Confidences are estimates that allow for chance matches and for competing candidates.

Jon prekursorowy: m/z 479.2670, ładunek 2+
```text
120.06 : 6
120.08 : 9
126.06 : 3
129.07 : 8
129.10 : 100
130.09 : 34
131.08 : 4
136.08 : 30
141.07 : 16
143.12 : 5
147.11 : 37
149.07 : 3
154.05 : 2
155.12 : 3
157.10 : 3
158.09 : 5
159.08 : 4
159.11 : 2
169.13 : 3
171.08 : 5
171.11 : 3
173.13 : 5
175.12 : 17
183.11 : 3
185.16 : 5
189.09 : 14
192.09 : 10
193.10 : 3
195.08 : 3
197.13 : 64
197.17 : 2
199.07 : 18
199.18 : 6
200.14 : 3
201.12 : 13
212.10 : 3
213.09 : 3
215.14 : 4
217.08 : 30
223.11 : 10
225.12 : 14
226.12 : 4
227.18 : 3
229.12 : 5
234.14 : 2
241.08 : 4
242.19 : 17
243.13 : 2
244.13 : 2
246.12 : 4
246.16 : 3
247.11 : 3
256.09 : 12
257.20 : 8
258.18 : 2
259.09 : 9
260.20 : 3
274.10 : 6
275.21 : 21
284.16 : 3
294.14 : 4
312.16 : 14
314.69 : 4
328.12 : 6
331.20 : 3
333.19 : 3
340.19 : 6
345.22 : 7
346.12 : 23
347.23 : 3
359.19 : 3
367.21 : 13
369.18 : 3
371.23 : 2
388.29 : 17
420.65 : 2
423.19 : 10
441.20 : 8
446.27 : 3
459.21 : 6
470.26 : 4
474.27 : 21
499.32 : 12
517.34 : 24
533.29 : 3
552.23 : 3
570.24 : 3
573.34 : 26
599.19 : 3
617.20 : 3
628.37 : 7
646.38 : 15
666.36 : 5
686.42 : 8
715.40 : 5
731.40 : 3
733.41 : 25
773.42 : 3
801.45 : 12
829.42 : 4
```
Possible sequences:
- [Gln->pyro-Glu]-QLSEELKK 0.99
Mods: cyclisation to pyroglutamate on the N-terminus | Elemental formula: C42H72N10O15 | Calculated mass: 956.5179 Da | Mass error: +1.7 ppm | Matched intensity: 51% | Bond coverage: 6 of 7 | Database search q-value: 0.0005 | Measured neutral mass: 956.519 Da | Order not fixed by the main ion series: Q1-L2
Fragment matches: y(1)-H2O+ 129.10, y(1)-NH3+ 130.09, y(1)+ 147.11, a(2)+ 197.13, b(2)+ 225.12, y(2)-H2O+ 257.20, y(2)-NH3+ 258.18, y(2)+ 275.21, a(3)+ 284.16, b(3)-H2O+ 294.14, b(3)+ 312.16, y(5)-H2O++ 314.69, int(SEE-H2O) 328.12, int(SEE) 346.12, y(6)++ 367.21, int(ELK) 371.23, y(3)+ 388.29, b(4)-H2O+ 423.19, b(4)+ 441.20, int(LSEE) 459.21, p-H2O++ 470.26, y(4)-H2O+ 499.32, y(4)+ 517.34, b(5)-H2O+ 552.23, b(5)+ 570.24, y(5)-H2O+ 628.37, y(5)+ 646.38, y(6)-H2O+ 715.40, y(6)+ 733.41

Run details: Experimental condition: organism: Clostridium kluyveri-dominated enrichment culture; material: cell pellet; medium: mineral medium. Protein digestion was performed with trypsin. The instrument in this experiment was Q Exactive; ions were fragmented by HCD.